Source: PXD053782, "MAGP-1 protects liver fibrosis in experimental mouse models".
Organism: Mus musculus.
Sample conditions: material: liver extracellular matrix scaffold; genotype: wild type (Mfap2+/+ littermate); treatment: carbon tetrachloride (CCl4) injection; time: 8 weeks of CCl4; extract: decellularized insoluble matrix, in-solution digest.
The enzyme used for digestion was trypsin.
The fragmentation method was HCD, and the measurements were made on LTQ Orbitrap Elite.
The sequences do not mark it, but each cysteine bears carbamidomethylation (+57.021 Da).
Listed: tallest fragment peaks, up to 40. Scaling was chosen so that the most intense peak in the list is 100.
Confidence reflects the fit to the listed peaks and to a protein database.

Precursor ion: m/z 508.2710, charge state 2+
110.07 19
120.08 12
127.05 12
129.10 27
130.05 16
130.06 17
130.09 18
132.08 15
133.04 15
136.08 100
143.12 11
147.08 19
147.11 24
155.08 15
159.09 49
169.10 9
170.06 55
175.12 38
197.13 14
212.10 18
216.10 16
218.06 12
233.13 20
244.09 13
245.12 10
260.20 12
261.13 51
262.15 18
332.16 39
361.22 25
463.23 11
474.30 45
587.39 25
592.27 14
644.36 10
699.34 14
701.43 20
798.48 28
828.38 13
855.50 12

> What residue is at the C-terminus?
R (arginine).

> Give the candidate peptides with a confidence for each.
CGPNILVSR
Posterior probability: 99%

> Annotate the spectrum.
y1 +R	175.12
y2 +S	262.15
y3 +V	361.22
y4 +L	474.30
y5 +I	587.39
y6 +N	701.43
y7 +P	798.48
y8 +G	855.50
b2 +CG	218.06
y2-NH3	245.12
a1	133.04

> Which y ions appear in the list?
y1, y2, y3, y4, y5, y6, y7 and y8.

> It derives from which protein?
Elongation factor-like GTPase 1 (Efl1, Q8C0D5), residues 831 to 839.

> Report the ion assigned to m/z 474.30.
Ion y4 is the peak at m/z 474.30: the last 4 residues (LVSR), charge 1+.

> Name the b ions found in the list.
b2.